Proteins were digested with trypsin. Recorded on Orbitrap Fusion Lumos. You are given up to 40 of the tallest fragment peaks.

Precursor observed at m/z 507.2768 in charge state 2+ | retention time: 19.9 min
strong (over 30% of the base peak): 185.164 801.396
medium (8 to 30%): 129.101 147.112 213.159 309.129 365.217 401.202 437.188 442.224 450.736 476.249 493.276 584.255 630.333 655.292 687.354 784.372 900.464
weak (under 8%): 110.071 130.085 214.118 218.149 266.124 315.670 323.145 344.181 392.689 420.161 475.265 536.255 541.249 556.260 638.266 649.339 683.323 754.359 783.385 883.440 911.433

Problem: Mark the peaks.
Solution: [(110.071, "Imm-H"), (129.101, "y1-H2O"), (130.085, "y1-NH3"), (147.112, "y1"), (185.164, "a2"), (213.159, "b2"), (214.118, "internal VN"), (218.149, "y2"), (266.124, "internal HQ"), (309.129, "internal NGH"), (315.670, "y5++"), (323.145, "internal GHQ"), (344.181, "y6++"), (365.217, "y3"), (392.689, "y7-NH3++"), (401.202, "y7++"), (437.188, "internal NGHQ"), (442.224, "y8-NH3++"), (450.736, "y8++"), (475.265, "y4-H2O"), (476.249, "y4-NH3"), (493.276, "y4"), (630.333, "y5"), (649.339, "b6"), (687.354, "y6"), (784.372, "y7-NH3"), (801.396, "y7"), (883.440, "y8-NH3"), (900.464, "y8")]

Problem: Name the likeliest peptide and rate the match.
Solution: IVNGHQFAK (0.99)

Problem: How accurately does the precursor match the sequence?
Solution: Calc. m/z 507.2800, error -6.3 ppm.

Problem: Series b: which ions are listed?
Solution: b2 and b6.